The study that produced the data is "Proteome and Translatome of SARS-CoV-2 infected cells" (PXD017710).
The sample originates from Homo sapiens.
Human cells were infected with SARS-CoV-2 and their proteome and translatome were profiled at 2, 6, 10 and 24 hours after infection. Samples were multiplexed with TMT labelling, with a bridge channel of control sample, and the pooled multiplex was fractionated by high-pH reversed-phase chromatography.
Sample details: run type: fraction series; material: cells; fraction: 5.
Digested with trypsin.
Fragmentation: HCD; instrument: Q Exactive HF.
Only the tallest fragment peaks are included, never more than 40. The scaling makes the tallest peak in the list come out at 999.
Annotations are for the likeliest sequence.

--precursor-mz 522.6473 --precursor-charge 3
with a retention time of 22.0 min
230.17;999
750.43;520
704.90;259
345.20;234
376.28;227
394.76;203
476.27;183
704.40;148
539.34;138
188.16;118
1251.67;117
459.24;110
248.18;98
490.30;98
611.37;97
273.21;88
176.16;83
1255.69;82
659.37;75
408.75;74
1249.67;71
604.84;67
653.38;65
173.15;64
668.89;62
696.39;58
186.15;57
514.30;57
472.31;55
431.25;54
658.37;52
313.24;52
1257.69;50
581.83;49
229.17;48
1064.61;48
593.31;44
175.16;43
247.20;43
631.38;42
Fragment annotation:
whole tag	230.17
b1	345.20
y1	376.28
b3++	408.75
a2	431.25
b2	459.24
b5++	514.30
y2	539.34
y6++	611.37
y3	653.38
y4	750.43
Possible sequences:
1. (tmt)-DNK(tmt)PNYK(tmt) (high)
PTMs: a TMT 6/10/11-plex tag on the N-terminus, a TMT 6/10/11-plex tag on K3 and a TMT 6/10/11-plex tag on K7
Formula: C62[13C]12H119N14[15N]3O19
Theoretical neutral mass: 1564.9182 Da
Matched intensity: 51%
Bonds covered: 6 of 6
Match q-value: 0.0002
Protein: Pescadillo homolog (PES1, O00541)
Species: Homo sapiens
Measured neutral mass: 1564.920 Da
Order taken from the database: none